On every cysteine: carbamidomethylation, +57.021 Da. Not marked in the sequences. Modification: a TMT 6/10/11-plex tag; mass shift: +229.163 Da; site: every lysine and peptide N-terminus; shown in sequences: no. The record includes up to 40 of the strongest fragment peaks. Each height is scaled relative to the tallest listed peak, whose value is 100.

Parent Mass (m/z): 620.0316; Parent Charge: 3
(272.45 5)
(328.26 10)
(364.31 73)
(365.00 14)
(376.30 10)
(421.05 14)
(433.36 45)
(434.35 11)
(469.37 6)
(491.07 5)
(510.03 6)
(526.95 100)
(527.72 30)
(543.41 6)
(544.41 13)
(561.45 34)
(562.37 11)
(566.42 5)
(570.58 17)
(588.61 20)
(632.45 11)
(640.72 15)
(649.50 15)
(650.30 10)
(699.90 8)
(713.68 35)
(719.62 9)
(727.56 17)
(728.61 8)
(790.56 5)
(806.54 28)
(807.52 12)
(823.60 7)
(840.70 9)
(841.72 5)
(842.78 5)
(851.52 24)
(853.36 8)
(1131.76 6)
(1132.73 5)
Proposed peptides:
* RLLDLPDSSAQGK	0.99
Modified residues: only the fixed ones
Mass error: +0.2 ppm
Explained intensity: 76%
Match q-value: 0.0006
Source protein: Coatomer subunit alpha (PECAL_5P09340, A0A8J2X1H8)
Position in protein: 1140-1152
Neutral mass: 1857.073 Da
Order not shown by the fragments: R1-D4
Fragment assignments: 364.31 b4^2+ | 376.30 y1 | 421.05 b5^2+ | 433.36 y2 | 434.35 y2 M+1 | 469.37 b6^2+ | 510.03 y8^2+ | 526.95 b7^2+ | 543.41 y3-H2O | 544.41 y3-NH3 | 561.45 y3 | 562.37 y3 M+1 | 566.42 y9^2+ | 570.58 b8^2+ | 632.45 y4 | 649.50 b10^2+ | 713.68 b11^2+ | 719.62 y5 | 727.56 b4 | 728.61 b4 M+1 | 806.54 y6 | 807.52 y6 M+1 | 823.60 b5-NH3 | 840.70 b5 | 841.72 b5 M+1 | 1131.76 y9 | 1132.73 y9 M+1

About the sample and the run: The analysed material came from Pelagomonas calceolata. The study examines how the marine pelagophyte Pelagomonas calceolata acclimates to combined iron and light limitation. Cultures grown at high or low light and iron replete, deplete, or iron-resupplied were sampled at day and night for TMT-labelled proteomics, pooled into five TMT 10-plex sets with internal reference channels and fractionated by high-pH chromatography. The sample: strain: CCMP1756; material: cells; medium: Aquil synthetic seawater; mixed conditions: iron replete, deplete and resupply at high and low light, day and night, plus pooled reference; fraction: 4. Digestion: trypsin. Spectra from LTQ Orbitrap Velos, fragmentation method CID. Low-resolution MS/MS; allow 0.5 m/z on fragment masses.